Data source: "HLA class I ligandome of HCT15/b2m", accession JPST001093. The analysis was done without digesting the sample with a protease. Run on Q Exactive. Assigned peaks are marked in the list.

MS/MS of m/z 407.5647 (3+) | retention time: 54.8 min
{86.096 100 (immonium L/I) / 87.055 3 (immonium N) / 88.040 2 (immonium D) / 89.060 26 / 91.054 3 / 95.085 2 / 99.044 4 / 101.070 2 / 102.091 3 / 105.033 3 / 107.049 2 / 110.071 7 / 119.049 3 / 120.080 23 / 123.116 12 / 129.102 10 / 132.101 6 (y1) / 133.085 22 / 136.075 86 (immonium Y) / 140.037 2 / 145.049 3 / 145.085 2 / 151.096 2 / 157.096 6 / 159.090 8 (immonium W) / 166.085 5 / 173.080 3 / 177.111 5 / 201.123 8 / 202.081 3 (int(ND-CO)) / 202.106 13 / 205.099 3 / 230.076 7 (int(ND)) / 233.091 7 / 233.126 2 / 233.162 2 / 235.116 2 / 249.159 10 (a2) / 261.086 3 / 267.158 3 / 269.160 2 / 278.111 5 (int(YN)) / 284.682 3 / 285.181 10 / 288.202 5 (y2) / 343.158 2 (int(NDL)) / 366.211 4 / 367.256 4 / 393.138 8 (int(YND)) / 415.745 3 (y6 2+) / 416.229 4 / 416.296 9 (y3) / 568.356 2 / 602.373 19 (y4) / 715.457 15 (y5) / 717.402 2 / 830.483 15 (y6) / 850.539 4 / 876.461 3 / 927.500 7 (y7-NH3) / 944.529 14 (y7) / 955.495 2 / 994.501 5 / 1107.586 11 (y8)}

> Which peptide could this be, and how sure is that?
{"LYNDLWKRL": 0.99}

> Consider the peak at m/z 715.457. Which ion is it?
That's y5 at m/z 715.457, in other words the last 5 residues (LWKRL), charge 1+.

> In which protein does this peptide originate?
Conserved oligomeric Golgi complex subunit 5 (COG5, Q9UP83), residues 419 to 427.

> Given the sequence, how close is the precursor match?
The computed m/z is 407.5644; the error is therefore +0.8 ppm.